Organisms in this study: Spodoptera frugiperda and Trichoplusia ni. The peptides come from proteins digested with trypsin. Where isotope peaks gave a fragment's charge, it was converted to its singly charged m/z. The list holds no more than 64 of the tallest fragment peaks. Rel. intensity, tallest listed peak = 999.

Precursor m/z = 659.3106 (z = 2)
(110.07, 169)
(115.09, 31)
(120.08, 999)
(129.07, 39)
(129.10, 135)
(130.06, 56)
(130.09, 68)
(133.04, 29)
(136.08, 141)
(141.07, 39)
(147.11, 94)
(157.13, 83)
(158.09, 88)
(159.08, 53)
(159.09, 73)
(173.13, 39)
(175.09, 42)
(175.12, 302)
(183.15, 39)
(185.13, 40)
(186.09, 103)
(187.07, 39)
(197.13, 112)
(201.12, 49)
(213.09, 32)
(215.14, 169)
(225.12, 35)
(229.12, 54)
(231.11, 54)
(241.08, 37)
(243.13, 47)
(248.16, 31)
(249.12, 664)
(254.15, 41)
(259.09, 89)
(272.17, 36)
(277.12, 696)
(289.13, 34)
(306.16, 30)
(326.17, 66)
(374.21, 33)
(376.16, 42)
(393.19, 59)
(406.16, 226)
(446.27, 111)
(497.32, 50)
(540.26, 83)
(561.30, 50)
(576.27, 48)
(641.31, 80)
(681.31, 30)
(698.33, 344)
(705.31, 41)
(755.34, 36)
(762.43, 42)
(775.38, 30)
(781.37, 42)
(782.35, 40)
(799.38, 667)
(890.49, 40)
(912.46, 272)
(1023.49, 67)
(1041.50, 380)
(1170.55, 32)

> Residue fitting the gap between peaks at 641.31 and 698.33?
The spacing of 57.02 matches glycine (G), whose residue mass is 57.02.

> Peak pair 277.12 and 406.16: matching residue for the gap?
The gap comes to 129.04. The residue that fits is glutamate (E), residue mass 129.04.

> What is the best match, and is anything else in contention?
FEEITGTFSMR
ID confidence: 0.99
Other contenders: none

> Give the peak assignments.
imm F (120.08); int. TG-H2O (141.07); y1-NH3+ (158.09); int. TG (159.08); y1+ (175.12); int. IT-H2O (197.13); int. IT (215.14); int. EI-H2O (225.12); int. EE-H2O (241.08); int. EI (243.13); a2+ (249.12); int. EE (259.09); b2+ (277.12); y2-NH3+ (289.13); y2+ (306.16); y3-NH3+ (376.16); y3+ (393.19); b3+ (406.16); y4+ (540.26); y5+ (641.31); y6-NH3+ (681.31); y6+ (698.33); y7-NH3+ (782.35); y7+ (799.38); y8+ (912.46); y9-H2O+ (1023.49); y9+ (1041.50); y10+ (1170.55)

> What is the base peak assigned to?
The ion observed at m/z 120.08 is imm F. It represents the immonium ion of phenylalanine.

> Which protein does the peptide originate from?
type I protein arginine methyltransferase (SFRICE_006722, A0A2H1V2N3, Spodoptera frugiperda), residues 323 to 333; it is shared, with other genes numbering 2.

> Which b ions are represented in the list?
b2 and b3.